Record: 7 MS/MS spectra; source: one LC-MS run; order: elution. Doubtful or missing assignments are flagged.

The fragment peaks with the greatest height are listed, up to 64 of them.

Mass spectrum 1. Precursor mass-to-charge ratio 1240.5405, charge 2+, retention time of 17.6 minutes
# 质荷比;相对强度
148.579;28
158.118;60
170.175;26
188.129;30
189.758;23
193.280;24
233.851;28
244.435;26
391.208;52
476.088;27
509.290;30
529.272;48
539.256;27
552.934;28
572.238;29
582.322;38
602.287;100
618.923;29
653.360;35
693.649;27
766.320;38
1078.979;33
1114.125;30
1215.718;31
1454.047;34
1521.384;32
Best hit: no reliable match

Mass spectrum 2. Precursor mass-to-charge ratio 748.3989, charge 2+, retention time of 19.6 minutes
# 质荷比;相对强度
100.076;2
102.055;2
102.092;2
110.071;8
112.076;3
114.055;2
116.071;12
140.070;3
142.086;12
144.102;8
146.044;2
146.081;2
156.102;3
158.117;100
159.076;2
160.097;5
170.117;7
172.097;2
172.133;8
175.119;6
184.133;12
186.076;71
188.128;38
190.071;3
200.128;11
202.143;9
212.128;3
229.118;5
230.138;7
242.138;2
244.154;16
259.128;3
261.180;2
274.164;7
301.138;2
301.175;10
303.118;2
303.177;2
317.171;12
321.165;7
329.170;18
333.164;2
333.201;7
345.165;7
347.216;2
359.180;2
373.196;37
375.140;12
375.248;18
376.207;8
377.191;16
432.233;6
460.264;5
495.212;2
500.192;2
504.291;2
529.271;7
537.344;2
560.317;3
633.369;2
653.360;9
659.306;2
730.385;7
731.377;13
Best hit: not identified

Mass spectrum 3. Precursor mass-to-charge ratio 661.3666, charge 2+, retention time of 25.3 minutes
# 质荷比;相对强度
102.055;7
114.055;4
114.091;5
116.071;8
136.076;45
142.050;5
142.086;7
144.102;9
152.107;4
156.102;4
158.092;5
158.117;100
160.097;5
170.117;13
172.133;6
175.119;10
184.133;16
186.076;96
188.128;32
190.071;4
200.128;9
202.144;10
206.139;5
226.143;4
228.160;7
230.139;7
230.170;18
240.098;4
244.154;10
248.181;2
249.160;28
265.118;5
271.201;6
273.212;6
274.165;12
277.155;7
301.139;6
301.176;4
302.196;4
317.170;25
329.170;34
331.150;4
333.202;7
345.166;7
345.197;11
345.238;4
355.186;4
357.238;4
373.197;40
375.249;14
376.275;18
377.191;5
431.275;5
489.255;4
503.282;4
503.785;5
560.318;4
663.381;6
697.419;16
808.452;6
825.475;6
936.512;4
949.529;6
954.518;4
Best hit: unidentified

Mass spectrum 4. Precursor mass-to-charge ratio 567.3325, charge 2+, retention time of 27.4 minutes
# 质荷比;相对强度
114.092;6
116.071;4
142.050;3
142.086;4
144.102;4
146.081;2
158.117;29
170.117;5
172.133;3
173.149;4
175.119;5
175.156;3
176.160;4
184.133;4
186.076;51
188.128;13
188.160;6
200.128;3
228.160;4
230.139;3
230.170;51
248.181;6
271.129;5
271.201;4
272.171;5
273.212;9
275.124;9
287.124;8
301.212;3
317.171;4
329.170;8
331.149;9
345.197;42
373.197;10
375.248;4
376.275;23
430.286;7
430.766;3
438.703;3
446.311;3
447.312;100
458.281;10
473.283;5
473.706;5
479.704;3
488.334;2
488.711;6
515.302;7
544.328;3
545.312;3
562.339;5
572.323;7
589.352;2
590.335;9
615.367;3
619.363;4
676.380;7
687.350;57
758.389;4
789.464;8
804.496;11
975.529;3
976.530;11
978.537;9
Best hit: not identified

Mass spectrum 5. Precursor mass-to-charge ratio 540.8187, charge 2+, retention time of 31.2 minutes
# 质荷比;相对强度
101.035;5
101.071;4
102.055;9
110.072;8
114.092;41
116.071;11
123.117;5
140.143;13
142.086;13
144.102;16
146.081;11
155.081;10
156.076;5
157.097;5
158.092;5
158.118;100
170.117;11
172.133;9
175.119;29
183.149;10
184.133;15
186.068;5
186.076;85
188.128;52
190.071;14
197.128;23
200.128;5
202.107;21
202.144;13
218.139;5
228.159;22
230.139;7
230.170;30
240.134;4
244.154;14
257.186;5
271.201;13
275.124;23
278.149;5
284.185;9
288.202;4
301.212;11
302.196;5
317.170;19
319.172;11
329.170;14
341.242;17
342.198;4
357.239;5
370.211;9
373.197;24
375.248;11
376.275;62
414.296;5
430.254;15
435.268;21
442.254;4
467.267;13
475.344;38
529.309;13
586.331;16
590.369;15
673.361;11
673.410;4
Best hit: no reliable match

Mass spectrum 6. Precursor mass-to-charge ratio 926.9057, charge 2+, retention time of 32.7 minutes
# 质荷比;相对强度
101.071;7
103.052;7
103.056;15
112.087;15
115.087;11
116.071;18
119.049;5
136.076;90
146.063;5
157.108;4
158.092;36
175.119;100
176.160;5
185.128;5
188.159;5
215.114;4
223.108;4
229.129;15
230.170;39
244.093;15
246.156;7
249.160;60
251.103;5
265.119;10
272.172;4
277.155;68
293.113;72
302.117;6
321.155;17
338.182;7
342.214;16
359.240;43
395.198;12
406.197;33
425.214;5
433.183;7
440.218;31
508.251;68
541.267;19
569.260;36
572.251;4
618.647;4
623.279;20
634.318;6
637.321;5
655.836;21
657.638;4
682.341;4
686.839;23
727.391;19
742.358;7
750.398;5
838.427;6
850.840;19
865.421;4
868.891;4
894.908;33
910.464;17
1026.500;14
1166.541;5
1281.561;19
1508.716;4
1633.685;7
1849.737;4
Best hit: [+42.0106]-MQDYNK[+229.1629]DDM[+15.9949]SYR (prob. 99%)
Theoretical neutral mass: 1851.7970 Da; Precursor error: -0.1 ppm; Share of listed intensity explained: 41%; Bond coverage: 6 of 11; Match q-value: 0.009; Protein's organism: Mus musculus; Residues whose order the peaks leave open: M1-Q2, D3-D7
Marked peaks:
- 175.119: y1 +R
- 338.182: y2 +Y
- 425.214: y3 +S
- 572.251: y4 +M[+15.9949]
- 302.117: b2 +[+42.0106]-MQ
- 1166.541: b7
- 1281.561: b8 +D
- 157.108: y1-H2O
- 158.092: y1-NH3
- 321.155: y2-NH3
- 508.251: y4-CH4SO
- 623.279: y5-CH4SO
- 146.063: a1
- 894.908: parent-CH4SO 2+
- 750.398: DYNK[+229.1629] internal
- 101.071: Q immonium
- 112.087: R-NH3 immonium
- 136.076: Y immonium
- 230.170: tag ion

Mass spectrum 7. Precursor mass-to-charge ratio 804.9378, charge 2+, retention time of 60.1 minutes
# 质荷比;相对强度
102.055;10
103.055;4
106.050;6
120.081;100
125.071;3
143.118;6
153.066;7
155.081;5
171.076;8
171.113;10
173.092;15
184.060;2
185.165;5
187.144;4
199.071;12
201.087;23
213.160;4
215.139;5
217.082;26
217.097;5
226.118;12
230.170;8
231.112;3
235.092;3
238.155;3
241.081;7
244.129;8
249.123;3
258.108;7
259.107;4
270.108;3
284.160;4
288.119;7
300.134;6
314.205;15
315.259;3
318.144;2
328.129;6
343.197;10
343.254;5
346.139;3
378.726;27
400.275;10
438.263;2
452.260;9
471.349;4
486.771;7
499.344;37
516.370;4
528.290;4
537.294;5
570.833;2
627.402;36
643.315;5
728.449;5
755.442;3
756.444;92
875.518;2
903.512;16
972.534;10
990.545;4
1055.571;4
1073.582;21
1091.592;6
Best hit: no peptide assigned

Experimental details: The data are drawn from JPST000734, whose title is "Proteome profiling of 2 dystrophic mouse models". The sample derives from Mus musculus. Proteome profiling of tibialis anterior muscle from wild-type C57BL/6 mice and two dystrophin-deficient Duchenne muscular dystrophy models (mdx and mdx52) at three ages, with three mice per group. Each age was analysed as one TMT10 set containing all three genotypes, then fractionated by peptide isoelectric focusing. Recorded for this sample: strain: C57BL/6 background; material: tibialis anterior muscle; health: mixed: healthy and Duchenne muscular dystrophy models; time: 16 weeks of age; multiplexed genotypes: wild type, mdx, mdx52 (3 mice each); fraction: IEF fraction 07. Enzyme: trypsin. Tandem mass spectra were obtained on Q Exactive by means of HCD fragmentation.